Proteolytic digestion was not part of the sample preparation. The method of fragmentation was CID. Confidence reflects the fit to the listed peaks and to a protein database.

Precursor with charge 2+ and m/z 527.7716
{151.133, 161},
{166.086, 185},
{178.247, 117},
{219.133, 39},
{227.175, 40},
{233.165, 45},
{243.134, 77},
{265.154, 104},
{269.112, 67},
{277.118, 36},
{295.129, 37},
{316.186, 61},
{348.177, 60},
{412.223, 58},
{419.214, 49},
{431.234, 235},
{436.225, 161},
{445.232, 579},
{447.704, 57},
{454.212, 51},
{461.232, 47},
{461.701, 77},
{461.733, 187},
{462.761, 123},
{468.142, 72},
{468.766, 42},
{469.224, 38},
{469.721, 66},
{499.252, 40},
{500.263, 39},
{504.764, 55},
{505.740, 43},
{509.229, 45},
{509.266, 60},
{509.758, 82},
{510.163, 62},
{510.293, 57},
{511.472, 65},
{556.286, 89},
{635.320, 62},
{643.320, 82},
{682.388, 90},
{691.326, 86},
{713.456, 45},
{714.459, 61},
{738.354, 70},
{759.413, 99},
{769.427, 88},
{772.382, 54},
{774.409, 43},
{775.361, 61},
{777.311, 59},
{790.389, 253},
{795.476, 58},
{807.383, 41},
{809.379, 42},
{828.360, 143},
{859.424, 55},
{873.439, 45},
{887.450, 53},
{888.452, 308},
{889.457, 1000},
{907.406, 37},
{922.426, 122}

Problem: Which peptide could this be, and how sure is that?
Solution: YHALASFVF (confidence 0.99)

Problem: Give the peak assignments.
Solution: 889.46 = b8 | 445.23 = b8++ | 790.39 = b7 | 166.09 = y1 | 436.23 = b8-H2O++ | 265.15 = y2 | 556.29 = b5 | 643.32 = b6 | 412.22 = y3 | 772.38 = b7-H2O | 499.25 = y4

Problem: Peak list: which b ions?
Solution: b5, b6, b7 and b8.

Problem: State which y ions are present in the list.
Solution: y1, y2, y3 and y4.

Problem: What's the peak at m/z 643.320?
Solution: That peak, m/z 643.320, is b6: the first 6 residues (YHALAS), charge 1+.

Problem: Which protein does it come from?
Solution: Sestrin-3 (SESN3, P58005), residues 200 to 208.